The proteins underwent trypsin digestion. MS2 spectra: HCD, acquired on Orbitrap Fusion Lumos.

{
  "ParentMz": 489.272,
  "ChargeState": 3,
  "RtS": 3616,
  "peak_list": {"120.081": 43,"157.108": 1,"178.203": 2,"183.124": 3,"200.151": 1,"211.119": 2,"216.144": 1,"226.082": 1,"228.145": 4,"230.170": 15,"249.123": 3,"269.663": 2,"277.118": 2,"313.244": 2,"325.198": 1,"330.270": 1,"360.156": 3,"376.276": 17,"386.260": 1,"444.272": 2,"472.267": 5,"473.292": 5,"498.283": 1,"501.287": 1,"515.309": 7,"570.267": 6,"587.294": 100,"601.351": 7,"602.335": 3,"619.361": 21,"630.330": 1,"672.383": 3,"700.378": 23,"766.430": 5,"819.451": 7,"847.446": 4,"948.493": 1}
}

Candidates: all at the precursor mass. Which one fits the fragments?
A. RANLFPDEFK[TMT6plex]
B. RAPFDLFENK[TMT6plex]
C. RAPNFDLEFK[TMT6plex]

It is B, RAPFDLFENK[TMT6plex].

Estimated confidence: 99%
Peaks accounted for: 376.276 [y1] | 619.361 [y3] | 766.430 [y4] | 228.145 [b2] | 325.198 [b3] | 472.267 [b4] | 587.294 [b5] | 700.378 [b6] | 847.446 [b7] | 473.292 [y2-NH3] | 601.351 [y3-H2O] | 602.335 [y3-NH3] | 211.119 [b2-NH3] | 570.267 [b5-NH3] | 200.151 [a2] | 444.272 [a4] | 672.383 [a6] | 819.451 [a7] | 249.123 [internal-FE-CO] | 277.118 [internal-FE] | 360.156 [internal-PFD] | 120.081 [immonium F] | 230.170 [intact tag]